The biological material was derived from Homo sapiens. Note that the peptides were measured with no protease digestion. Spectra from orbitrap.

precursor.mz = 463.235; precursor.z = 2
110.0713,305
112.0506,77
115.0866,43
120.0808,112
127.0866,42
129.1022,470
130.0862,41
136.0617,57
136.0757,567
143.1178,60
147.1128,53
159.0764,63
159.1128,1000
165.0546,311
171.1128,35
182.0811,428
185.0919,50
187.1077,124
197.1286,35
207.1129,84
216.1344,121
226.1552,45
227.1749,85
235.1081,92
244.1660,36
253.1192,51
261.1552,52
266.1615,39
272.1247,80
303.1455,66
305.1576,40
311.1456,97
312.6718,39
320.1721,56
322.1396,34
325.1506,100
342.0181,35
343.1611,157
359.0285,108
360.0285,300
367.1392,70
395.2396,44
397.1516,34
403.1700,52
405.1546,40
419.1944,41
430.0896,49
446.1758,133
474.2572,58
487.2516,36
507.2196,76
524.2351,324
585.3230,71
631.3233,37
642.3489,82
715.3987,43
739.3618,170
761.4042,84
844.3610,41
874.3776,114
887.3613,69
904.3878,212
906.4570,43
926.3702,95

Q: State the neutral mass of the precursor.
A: Applying (m/z − 1.00728) × 2 yields 924.455 Da.

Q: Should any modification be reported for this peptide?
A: No.

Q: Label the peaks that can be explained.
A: 182.0811 y1 +Y | 253.1192 y2 +A | 524.2351 y5 +PSS | 739.3618 y7 +SK | 187.1077 b2 +SV | 235.1081 y2-H2O | 322.1396 y3-H2O | 159.1128 a2 | 272.1247 int. PSS | 343.1611 int. PSSA | 136.0757 immonium Y

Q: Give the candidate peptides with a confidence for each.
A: SVSKPSSAY
Confidence: 0.99

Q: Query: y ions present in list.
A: y1, y2, y5 and y7.

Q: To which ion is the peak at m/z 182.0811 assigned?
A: The signal at m/z 182.0811 corresponds to y1, namely the last residue (Y), charge 1+.